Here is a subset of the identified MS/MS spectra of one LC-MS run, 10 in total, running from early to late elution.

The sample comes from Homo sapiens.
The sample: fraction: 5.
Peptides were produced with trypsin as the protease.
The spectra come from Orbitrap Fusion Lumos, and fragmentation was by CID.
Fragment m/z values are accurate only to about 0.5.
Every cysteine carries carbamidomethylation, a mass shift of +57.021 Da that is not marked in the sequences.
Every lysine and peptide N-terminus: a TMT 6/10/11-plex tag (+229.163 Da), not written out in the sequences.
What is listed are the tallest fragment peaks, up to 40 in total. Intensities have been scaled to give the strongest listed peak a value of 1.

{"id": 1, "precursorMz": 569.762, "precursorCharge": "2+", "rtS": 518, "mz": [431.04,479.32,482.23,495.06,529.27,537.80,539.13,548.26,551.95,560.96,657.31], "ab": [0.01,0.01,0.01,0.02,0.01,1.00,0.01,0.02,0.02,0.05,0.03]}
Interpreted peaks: b(4) at 657.31 | parent-H2O(2+) at 560.96
Proposed sequence: NSPEM(ox)CR [fairly high, 90%]
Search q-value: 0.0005
Measured neutral mass: 1137.509 Da

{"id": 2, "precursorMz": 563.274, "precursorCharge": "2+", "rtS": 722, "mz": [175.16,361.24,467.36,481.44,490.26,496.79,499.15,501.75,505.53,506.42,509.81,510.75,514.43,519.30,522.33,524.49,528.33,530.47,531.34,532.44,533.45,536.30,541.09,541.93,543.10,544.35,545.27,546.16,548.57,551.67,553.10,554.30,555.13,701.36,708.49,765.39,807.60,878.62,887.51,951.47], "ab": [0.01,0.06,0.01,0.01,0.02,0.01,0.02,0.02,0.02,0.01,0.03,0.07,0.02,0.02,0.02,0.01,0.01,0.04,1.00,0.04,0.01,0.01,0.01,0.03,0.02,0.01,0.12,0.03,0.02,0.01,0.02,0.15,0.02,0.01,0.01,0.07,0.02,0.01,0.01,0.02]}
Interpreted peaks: y(3) at 361.24 | b(5) at 765.39 | parent-H2O(2+) at 554.30
Proposed sequence: TSM(ox)AEGER [fairly high, 90%]
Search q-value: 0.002
From protein: DNA-directed RNA polymerases I and III subunit RPAC2 (POLR1D, P0DPB6)
Protein positions: 16-23
Protein's organism: Homo sapiens
Measured neutral mass: 1124.533 Da

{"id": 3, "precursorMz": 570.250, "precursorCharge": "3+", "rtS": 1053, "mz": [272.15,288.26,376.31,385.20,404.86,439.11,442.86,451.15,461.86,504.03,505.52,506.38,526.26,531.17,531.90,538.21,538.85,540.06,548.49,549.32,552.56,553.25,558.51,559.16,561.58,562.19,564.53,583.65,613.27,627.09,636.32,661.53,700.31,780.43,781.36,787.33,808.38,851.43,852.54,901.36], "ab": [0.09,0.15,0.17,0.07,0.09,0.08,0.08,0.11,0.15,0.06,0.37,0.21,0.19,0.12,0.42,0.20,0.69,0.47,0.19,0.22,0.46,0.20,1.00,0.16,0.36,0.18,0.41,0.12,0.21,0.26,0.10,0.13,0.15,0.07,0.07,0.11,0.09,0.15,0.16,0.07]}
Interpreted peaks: y(2) at 272.15 | y(3) at 439.11 | y(4) at 526.26 | y(5) at 613.27 | y(6) at 700.31 | y(7) at 787.33 | y(8) at 901.36 | y(8)(2+) at 451.15 | b(4) at 558.51 | b(6) at 808.38 | b(7)(2+) at 461.86 | b(8)(2+) at 505.52 | y(7)-H2O(2+) at 385.20 | a(6) at 780.43 | parent-H2O(3+) at 564.53
Proposed sequence: GSPSSYNSSSSS(ph)PR [fairly high, 90%] / GSPSSYNSSSS(ph)SPR [very low, 5%]
The peaks do not settle the modification site.
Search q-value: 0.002
From protein: Epsin-3 (EPN3, Q9H201)
Protein positions: 181-194
Protein's organism: Homo sapiens
Measured neutral mass: 1707.728 Da

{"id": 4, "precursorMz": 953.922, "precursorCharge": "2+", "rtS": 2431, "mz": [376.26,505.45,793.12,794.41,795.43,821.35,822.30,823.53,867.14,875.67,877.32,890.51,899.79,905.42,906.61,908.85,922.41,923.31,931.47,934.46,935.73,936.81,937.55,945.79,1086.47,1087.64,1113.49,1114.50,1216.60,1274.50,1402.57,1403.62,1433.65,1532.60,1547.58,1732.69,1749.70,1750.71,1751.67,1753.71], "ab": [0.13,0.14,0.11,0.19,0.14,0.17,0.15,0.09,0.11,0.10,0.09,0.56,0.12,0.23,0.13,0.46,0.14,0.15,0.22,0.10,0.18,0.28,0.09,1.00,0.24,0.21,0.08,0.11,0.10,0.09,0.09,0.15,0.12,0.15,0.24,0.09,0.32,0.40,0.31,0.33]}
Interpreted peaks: y(1) at 376.26 | y(2) at 505.45 | y(4) at 794.41 | y(6) at 1086.47 | b(5) at 821.35 | b(7) at 1113.49 | b(9) at 1402.57 | a(6) at 922.41 | parent-NH3(2+) at 945.79 | y(6) isotope at 1087.64
Proposed sequence: MNGCEEYCEEK [fairly high, 85%]
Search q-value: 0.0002
From protein: Tyrosine-protein phosphatase non-receptor type 13 (PTPN13, Q12923)
Protein positions: 2119-2129
Protein's organism: Homo sapiens
Measured neutral mass: 1905.829 Da

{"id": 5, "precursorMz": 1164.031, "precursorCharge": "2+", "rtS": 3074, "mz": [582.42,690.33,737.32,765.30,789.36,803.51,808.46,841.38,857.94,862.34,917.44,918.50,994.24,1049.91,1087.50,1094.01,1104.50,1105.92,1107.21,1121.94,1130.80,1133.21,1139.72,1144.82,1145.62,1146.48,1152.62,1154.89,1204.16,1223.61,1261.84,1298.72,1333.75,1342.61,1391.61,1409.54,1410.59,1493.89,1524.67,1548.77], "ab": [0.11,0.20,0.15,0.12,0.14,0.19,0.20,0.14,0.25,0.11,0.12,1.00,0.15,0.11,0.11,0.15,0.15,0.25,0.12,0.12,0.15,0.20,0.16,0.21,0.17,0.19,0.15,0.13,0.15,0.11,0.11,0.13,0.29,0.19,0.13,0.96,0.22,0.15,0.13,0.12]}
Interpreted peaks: y(8) at 808.46 | y(9) at 994.24 | y(12) at 1223.61 | y(14) at 1409.54 | y(15) at 1524.67 | b(5) at 690.33 | b(6) at 803.51 | b(7) at 918.50 | b(9) at 1104.50 | b(12) at 1333.75 | y(14)-H2O at 1391.61 | b(9)-NH3 at 1087.50 | parent-H2O(2+) at 1154.89 | y(14) isotope at 1410.59
Proposed sequence: SQSGTLDGESAAWSASGEDSR [fairly high, 90%]
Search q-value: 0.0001
From protein: Tuberin (TSC2, P49815)
Protein positions: 1418-1438
Protein's organism: Homo sapiens
Measured neutral mass: 2326.047 Da

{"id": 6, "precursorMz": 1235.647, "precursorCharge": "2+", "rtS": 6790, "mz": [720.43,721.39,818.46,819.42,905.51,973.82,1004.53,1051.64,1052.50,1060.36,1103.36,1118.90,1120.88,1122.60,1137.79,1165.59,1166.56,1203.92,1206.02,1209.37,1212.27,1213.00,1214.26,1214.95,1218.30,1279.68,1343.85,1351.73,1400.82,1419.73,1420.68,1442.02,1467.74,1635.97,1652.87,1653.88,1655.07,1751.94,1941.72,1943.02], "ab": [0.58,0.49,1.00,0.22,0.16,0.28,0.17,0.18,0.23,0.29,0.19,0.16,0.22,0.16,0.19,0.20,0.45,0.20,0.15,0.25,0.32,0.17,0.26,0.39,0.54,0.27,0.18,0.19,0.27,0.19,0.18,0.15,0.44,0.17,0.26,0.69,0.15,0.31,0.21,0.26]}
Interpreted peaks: y(6) at 720.43 | y(9) at 1051.64 | y(10) at 1165.59 | y(15) at 1652.87 | b(6) at 818.46 | b(7) at 905.51 | b(8) at 1004.53 | b(12) at 1419.73 | b(14) at 1635.97 | b(6) isotope at 819.42 | b(12) isotope at 1420.68
Proposed sequence: ISVSSDSVSTLNSEDFVLVSR [fairly high, 90%]
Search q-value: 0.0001
From protein: Rab GTPase-activating protein 1 (RABGAP1, Q9Y3P9)
Protein positions: 10-30
Protein's organism: Homo sapiens
Measured neutral mass: 2469.279 Da

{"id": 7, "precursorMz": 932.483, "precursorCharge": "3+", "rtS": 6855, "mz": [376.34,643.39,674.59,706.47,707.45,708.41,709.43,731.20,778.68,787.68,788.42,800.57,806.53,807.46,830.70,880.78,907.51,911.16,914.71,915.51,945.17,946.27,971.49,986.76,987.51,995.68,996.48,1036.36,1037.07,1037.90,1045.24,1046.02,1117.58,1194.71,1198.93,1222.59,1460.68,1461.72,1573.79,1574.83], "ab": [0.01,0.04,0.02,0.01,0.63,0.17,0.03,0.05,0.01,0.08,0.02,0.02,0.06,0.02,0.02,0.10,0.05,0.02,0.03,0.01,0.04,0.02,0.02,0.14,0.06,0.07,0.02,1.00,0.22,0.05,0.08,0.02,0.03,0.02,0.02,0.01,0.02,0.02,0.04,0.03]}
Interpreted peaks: y(4) at 707.45 | y(5) at 806.53 | y(6) at 907.51 | y(8) at 1222.59 | b(7) at 971.49 | b(11) at 1460.68 | b(11)(2+) at 731.20 | b(12) at 1573.79 | b(12)(2+) at 787.68 | b(13)(2+) at 880.78 | b(14)(2+) at 945.17 | b(15)(2+) at 995.68 | b(16)(2+) at 1045.24 | b(15)-H2O(2+) at 986.76 | a(4) at 643.39 | y(7) or b(16)-H2O(2+) at 1036.36 | y(4) isotope at 708.41 | y(5) isotope at 807.46 | b(11) isotope at 1461.72 | b(12) isotope at 1574.83
Proposed sequence: VTQLEGNSCEILWETVPSM(ox)K [fairly high, 90%]
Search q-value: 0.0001
From protein: Fibronectin type III domain-containing protein 3B (FNDC3B, Q53EP0)
Protein positions: 1062-1081
Protein's organism: Homo sapiens
Measured neutral mass: 2794.427 Da

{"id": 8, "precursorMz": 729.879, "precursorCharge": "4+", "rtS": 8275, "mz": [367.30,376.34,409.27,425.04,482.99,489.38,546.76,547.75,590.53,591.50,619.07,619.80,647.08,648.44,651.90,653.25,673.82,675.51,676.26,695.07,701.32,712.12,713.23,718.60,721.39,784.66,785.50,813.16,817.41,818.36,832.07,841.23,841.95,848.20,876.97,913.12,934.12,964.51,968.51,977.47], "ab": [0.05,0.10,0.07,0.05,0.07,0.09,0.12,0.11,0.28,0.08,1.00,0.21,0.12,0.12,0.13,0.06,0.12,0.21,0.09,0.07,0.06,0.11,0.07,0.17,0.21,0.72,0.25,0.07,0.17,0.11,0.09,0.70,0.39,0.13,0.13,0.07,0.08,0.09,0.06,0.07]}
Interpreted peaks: y(1) at 376.34 | y(2)(2+) at 367.30 | y(3)(2+) at 425.04 | y(4)(2+) at 489.38 | y(6)(2+) at 590.53 | y(7)(2+) at 647.08 | y(9)(2+) at 784.66 | y(10)(2+) at 841.23 | y(13)(3+) at 651.90 | b(5) at 817.41 | b(6) at 964.51 | b(9)(2+) at 619.07 | b(10)(2+) at 675.51 | b(12)(2+) at 813.16 | b(14)(2+) at 913.12 | y(10)-H2O(2+) at 832.07 | b(5) isotope at 818.36
Proposed sequence: MVEEVFSNAIDCLSDEDKK [high, 99%]
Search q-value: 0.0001
From protein: Exosome RNA helicase MTR4 (MTREX, P42285)
Protein positions: 419-437
Protein's organism: Homo sapiens
Measured neutral mass: 2915.487 Da

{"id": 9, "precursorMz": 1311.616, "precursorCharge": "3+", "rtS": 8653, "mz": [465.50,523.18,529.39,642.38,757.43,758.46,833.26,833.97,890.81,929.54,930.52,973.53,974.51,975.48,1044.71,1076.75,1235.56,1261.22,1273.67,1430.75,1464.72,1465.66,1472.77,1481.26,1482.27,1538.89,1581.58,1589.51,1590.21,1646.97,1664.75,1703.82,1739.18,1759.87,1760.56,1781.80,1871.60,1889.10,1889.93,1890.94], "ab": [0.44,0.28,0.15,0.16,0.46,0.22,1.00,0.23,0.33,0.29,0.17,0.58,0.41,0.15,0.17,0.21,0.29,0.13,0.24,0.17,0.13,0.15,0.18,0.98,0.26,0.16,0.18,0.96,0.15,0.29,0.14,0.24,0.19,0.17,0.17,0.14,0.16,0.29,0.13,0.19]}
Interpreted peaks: y(6) at 929.54 | y(6)(2+) at 465.50 | y(7) at 1044.71 | y(9) at 1273.67 | y(12) at 1664.75 | y(12)(2+) at 833.26 | y(13)(2+) at 890.81 | y(16)(2+) at 1076.75 | y(18)(2+) at 1235.56 | b(2) at 529.39 | b(3) at 642.38 | b(4) at 757.43 | b(6) at 973.53 | b(10) at 1464.72 | b(12) at 1781.80 | y(14)-H2O at 1890.94 | b(4) isotope at 758.46 | y(6) isotope at 930.52 | b(6) isotope at 974.51
Proposed sequence: WILDTDTFNEWMNEEDYEVNDDKNPVSR [fairly high, 90%]
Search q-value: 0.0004
From protein: SWI/SNF complex subunit SMARCC2 (SMARCC2, Q8TAQ2)
Protein positions: 241-268
Protein's organism: Homo sapiens
Measured neutral mass: 3931.826 Da

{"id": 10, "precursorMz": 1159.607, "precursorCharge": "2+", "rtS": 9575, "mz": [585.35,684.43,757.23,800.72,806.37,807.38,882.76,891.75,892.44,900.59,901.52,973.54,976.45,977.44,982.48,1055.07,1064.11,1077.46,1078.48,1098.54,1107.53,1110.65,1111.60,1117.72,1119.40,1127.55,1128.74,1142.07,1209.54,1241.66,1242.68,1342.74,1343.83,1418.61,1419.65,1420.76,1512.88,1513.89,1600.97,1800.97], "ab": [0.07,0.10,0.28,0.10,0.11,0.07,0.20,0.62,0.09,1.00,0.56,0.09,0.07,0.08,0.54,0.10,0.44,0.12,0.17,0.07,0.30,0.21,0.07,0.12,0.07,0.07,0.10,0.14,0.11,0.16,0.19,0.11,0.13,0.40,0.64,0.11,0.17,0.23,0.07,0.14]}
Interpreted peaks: y(7) at 806.37 | y(9) at 976.45 | y(10) at 1077.46 | y(13) at 1418.61 | b(3) at 585.35 | b(4) at 684.43 | b(6) at 900.59 | b(8) at 1110.65 | b(9) at 1241.66 | b(10) at 1342.74 | b(12) at 1512.88 | y(7) isotope at 807.38 | b(6) isotope at 901.52 | b(8) isotope at 1111.60
Proposed sequence: LLEVSEPLMTGISSLYYSS [fairly high, 90%]
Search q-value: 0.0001
From protein: Isoform 3 of Dystonin (DST, Q03001-3)
Protein positions: 2631-2649
Protein's organism: Homo sapiens
Measured neutral mass: 2317.199 Da